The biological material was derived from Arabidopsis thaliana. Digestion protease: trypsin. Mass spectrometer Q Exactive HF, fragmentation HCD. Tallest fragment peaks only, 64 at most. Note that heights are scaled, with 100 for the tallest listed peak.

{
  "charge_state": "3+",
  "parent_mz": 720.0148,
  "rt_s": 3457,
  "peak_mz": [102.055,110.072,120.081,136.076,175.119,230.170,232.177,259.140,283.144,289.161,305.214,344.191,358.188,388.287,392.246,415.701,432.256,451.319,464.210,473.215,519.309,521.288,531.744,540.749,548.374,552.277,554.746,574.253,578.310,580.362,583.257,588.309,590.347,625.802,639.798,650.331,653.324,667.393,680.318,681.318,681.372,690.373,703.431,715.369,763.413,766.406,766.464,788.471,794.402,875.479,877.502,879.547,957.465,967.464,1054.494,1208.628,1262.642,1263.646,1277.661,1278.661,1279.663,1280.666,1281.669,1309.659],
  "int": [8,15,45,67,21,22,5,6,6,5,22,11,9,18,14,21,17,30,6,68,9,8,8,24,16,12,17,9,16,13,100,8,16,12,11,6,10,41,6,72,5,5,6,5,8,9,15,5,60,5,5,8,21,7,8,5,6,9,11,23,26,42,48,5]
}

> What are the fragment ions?
imm. E at 102.055, imm. F at 120.081, imm. Y at 136.076, whole tag at 305.214, b1 at 392.246, b2 at 552.277, a3 at 653.324, b3 at 681.318, y3 at 681.372, a4 at 766.406, b4 at 794.402, b5 at 957.465, y6 at 967.464, y7 at 1054.494

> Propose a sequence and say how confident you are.
[TMTpro]-SC[Carbamidomethyl]EIYFSGDNK[TMTpro]DD
How sure: 0.99